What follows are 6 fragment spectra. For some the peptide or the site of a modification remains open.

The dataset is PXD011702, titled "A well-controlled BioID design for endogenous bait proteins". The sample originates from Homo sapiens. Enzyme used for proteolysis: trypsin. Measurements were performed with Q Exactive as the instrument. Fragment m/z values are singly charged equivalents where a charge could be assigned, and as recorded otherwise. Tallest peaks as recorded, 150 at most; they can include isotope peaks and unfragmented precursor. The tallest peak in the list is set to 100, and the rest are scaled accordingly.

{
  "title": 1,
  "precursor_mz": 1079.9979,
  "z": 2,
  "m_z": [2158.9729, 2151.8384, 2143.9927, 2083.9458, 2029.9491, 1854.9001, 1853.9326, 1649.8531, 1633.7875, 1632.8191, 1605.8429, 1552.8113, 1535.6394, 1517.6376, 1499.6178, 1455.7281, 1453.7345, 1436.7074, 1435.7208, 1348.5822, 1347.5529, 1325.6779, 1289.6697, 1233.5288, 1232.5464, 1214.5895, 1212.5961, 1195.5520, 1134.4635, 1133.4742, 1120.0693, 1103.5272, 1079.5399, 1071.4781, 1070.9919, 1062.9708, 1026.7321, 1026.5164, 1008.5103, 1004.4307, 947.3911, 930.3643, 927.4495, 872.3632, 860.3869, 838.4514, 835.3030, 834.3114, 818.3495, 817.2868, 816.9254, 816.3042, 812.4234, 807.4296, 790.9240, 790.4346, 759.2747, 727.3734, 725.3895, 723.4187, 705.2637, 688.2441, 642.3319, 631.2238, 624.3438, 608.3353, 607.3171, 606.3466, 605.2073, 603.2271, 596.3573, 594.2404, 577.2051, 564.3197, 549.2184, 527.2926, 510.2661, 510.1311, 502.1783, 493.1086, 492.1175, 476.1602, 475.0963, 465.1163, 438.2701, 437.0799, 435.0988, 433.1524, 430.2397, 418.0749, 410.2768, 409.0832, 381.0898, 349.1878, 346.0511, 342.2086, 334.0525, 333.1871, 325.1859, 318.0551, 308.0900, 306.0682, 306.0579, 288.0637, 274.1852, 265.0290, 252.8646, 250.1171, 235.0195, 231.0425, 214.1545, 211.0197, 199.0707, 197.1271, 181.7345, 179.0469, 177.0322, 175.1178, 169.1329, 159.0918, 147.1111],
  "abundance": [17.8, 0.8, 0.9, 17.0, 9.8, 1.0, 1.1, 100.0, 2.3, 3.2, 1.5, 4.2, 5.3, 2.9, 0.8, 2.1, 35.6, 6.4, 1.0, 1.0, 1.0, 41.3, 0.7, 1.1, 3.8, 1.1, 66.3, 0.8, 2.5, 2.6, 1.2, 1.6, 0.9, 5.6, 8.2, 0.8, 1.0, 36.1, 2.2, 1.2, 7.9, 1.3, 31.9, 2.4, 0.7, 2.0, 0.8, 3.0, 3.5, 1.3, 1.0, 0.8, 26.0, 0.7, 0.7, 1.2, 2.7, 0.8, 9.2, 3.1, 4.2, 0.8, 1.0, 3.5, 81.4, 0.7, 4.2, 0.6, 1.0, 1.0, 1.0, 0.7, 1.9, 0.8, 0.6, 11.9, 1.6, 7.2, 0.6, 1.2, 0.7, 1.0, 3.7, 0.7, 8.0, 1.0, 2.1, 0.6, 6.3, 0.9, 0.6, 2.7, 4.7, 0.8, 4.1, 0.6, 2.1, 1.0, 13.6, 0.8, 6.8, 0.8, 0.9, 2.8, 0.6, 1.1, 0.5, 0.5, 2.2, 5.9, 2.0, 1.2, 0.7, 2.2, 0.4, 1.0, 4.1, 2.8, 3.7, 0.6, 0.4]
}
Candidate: TC[+305.0682]PVQLWVDSTPPPGTR (prob. 0.90)
Molecular formula: C92H143N25O31S2 | Monoisotopic mass: 2157.9823 Da | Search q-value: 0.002 | Source protein: Cellular tumor antigen p53 (TP53, P04637) | Protein's organism: Homo sapiens
Identified fragments: y15 1649.8531; y6 624.3438; y11 1212.5961; y12 1325.6779; y10 1026.5164; y13 1453.7345; y9 927.4495; y8 812.4234; precursor 2158.9729; internal PVQ 325.1859; y5 527.2926; y7 725.3895; precursor-H2O++ 1070.9919; internal PVQL 438.2701; b6 947.3911; b2 510.1311; y13-NH3 1436.7074; y4 430.2397; precursor-NH3++ 1071.4781; b11 1535.6394; y14 1552.8113; y6-NH3 607.3171; b8 1232.5464; internal PV-CO 169.1329; y15-NH3 1632.8191; internal PVQLWV 723.4187; b5 834.3114; b11-H2O 1517.6376; y1 175.1178; b7 1133.4742; y10-H2O 1008.5103; internal PV 197.1271; y5-NH3 510.2661; b6-NH3 930.3643; b5-NH3 817.2868; y3 333.1871; y15-NH3++ 816.9254; y13-H2O 1435.7208; b9 1347.5529; internal C[+305.0682]PV 605.2073; b4-H2O 688.2441; b5-H2O 816.3042; internal PPPG 349.1878; y13++ 727.3734; b2-H2O 492.1175; imm(W) 159.0918

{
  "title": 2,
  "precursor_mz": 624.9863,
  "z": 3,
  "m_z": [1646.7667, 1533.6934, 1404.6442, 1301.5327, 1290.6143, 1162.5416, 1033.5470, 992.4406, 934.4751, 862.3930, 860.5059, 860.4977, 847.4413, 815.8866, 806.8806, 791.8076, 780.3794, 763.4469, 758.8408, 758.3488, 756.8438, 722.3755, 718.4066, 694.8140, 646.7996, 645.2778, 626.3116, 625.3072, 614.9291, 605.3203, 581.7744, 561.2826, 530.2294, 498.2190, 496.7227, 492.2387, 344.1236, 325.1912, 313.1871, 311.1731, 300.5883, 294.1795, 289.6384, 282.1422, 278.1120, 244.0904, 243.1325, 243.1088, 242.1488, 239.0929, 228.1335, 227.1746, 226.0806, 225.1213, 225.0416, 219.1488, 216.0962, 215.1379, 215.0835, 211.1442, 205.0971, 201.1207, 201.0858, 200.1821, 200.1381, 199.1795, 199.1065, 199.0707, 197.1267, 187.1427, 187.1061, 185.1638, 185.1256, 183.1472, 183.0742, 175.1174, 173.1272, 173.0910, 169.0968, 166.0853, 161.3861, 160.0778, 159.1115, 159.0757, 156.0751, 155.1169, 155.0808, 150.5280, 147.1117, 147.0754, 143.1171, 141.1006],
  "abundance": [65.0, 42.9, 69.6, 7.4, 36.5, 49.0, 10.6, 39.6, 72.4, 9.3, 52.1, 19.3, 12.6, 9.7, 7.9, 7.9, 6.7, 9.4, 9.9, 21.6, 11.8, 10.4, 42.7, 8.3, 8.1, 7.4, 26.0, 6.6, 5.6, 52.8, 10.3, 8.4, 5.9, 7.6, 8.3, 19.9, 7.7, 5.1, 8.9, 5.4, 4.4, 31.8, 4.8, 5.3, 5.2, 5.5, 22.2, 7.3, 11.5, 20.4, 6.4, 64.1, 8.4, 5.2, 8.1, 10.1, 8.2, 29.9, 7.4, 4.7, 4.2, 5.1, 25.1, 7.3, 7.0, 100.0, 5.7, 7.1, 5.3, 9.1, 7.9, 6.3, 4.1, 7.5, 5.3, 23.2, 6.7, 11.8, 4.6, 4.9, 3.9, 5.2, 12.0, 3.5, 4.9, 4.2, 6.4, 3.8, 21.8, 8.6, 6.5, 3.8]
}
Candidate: LLLENGAGINTH[+15.9949]SNEFK (prob. 0.60)
Identified fragments: a2 199.1795; y13 1404.6442; y15 1646.7667; b2 227.1746; y10 1162.5416; y14 1533.6934; y8 992.4406; y2 294.1795; internal LE-CO 215.1379; internal LE 243.1325; y1 147.1117; internal AGI 242.1488; y10++ 581.7744; internal EN-H2O 226.0806; y8++ 496.7227; internal NT 216.0962; a2 M+1 200.1821; internal NGA 243.1088; internal IN-CO 200.1381; internal IN 228.1335; internal EN 244.0904; internal LE-H2O 225.1213

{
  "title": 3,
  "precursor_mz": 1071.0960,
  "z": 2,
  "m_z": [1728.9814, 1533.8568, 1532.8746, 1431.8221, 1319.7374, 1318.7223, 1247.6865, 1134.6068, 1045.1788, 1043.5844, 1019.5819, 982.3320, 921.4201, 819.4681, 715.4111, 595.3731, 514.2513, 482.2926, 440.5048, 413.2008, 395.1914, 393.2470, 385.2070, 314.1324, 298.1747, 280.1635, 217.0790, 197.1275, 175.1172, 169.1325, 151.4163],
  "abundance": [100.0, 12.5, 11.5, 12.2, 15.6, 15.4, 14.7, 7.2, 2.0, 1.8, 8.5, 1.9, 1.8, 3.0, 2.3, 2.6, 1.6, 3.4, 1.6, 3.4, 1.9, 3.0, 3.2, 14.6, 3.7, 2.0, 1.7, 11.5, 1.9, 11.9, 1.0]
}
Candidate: TDPVPVTIALDSLSW[+31.9898]LLLR (prob. 0.85)
Molecular formula: C98H161N23O30 | Monoisotopic mass: 2140.1780 Da | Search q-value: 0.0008 | Source protein: Elongator complex protein 5 (ELP5, Q8TE02) | Protein's organism: Homo sapiens
Identified fragments: y15 1728.9814; y11 1318.7223; y10 1247.6865; b3 314.1324; y12 1431.8221; internal PV-CO 169.1325; internal PV 197.1275; y13 1532.8746; y8 1019.5819; y9 1134.6068; internal PVT 298.1747; internal PVTIA 482.2926; b4 413.2008; a4 385.2070; y6 819.4681; internal PVPV 393.2470; internal PVTIAL 595.3731; y5-NH3 715.4111; internal PVT-H2O 280.1635; b4-H2O 395.1914; y1 175.1172; b2 217.0790

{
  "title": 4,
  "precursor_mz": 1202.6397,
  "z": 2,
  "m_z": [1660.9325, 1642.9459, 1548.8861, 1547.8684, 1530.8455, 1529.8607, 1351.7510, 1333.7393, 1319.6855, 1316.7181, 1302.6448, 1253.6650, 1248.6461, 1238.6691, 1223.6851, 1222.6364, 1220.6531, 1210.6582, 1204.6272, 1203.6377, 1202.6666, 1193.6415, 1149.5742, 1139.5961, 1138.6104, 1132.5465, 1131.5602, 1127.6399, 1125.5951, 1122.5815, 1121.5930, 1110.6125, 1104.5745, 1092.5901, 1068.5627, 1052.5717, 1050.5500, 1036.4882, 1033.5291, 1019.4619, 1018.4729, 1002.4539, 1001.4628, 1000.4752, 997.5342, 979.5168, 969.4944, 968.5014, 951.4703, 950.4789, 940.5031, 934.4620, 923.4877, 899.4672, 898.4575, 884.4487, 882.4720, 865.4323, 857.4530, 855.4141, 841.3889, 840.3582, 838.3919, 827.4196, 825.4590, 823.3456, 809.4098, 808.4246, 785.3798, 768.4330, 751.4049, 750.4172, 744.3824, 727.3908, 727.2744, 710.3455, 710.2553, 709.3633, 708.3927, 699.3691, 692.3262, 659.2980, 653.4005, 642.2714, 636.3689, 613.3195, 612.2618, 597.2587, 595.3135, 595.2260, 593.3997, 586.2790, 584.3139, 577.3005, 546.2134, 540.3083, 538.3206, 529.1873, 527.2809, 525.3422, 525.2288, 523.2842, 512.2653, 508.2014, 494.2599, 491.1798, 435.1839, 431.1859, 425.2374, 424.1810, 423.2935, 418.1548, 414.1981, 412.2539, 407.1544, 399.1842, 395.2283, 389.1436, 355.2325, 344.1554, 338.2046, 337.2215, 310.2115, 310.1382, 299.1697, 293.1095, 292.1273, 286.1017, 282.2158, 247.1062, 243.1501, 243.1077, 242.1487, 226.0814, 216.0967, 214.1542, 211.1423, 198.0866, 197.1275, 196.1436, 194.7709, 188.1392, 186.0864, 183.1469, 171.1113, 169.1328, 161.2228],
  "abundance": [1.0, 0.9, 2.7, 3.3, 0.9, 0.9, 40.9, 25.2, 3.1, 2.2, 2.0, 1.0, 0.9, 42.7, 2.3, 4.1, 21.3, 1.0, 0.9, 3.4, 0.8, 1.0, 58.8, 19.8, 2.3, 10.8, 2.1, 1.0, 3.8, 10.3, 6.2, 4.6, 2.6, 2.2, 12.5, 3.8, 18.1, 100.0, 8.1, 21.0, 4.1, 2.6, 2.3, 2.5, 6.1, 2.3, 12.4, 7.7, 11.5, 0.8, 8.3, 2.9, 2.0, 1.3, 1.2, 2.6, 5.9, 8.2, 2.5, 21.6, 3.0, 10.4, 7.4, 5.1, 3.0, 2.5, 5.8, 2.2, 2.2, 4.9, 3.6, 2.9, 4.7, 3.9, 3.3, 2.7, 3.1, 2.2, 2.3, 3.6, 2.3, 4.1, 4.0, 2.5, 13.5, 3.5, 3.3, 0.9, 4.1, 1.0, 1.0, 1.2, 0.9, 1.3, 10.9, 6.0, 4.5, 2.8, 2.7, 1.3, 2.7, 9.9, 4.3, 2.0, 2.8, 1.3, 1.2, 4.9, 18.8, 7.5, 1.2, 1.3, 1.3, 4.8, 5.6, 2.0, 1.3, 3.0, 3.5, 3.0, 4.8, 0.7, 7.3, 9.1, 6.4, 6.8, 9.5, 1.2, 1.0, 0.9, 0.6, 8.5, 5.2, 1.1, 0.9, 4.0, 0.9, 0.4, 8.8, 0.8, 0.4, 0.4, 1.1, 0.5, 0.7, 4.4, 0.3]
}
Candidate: IPVLECAASWLQRTPVVYCVR at M+1 (prob. 0.60)
Identified fragments: y11 1333.7393; y10 1220.6531; b3 310.2115; y12-H2O++ 751.4049; b9 884.4487; y9 1092.5901; y11-NH3 1316.7181; b4 423.2935; a3 282.2158; b2 211.1423; a2 183.1469

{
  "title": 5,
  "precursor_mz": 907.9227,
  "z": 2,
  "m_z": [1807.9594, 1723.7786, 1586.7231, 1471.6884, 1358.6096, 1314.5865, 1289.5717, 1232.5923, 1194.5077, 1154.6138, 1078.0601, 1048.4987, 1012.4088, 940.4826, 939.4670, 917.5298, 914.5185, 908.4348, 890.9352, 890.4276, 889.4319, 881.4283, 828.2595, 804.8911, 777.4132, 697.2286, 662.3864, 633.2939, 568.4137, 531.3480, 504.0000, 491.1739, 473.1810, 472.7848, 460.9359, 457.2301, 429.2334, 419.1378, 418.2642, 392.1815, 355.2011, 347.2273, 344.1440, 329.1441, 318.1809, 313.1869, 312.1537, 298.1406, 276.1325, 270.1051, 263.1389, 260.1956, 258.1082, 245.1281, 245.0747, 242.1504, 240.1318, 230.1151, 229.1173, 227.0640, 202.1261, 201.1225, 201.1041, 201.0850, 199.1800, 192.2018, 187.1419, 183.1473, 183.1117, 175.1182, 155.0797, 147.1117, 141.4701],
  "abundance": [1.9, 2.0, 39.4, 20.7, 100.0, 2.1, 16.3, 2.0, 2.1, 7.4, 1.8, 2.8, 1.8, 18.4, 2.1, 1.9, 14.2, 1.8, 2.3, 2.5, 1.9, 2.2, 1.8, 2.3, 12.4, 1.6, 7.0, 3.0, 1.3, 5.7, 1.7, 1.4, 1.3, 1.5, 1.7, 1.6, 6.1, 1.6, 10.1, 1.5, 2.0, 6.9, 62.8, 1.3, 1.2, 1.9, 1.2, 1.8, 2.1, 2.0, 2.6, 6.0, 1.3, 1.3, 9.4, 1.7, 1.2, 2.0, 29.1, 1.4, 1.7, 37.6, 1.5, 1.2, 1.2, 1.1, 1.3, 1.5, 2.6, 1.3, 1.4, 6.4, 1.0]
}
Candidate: VEDLCCTLYD[-18.0106]M[+15.9949]LASIK (prob. 0.65); alternatively VEDLCCT[-18.0106]LYDM[+15.9949]LASIK (prob. 0.25)
The peaks do not settle the modification site.
Source protein: Activating signal cointegrator 1 complex subunit 3 (ASCC3, Q8N3C0) | Protein's organism: Homo sapiens
Identified fragments (best match): y12 1358.6096; b3 344.1440; y14 1586.7231; a2 201.1225; b2 229.1173; y13 1471.6884; y4 418.2642; internal ED 245.0747; y3 347.2273; y1 147.1117; a4 429.2334; y2 260.1956; y5 531.3480; a2 M+1 202.1261; b4 457.2301; internal ED-H2O 227.0640

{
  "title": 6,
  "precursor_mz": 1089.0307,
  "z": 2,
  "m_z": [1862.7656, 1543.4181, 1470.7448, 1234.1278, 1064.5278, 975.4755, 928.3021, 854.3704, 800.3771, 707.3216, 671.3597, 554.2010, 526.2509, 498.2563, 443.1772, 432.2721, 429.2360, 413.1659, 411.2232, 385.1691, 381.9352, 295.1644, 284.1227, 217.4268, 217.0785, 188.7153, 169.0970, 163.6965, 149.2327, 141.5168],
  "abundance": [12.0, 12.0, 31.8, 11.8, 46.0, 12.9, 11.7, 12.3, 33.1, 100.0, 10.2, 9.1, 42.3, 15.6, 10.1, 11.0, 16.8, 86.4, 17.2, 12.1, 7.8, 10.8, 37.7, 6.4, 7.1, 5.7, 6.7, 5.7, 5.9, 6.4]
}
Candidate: LDVTIEPSEEPLFPADELY (prob. 0.90)
Molecular formula: C100H149N19O35 | Monoisotopic mass: 2176.0463 Da | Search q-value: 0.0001 | Source protein: Methylcrotonoyl-CoA carboxylase beta chain, mitochondrial (MCCC2, Q9HCC0) | Protein's organism: Homo sapiens
Identified fragments: y6 707.3216; internal PADE 413.1659; y9 1064.5278; internal PADEL 526.2509; internal PAD 284.1227; b13 1470.7448; b4-H2O 411.2232; b4 429.2360; y2 295.1644; b6 671.3597; internal EPSE 443.1772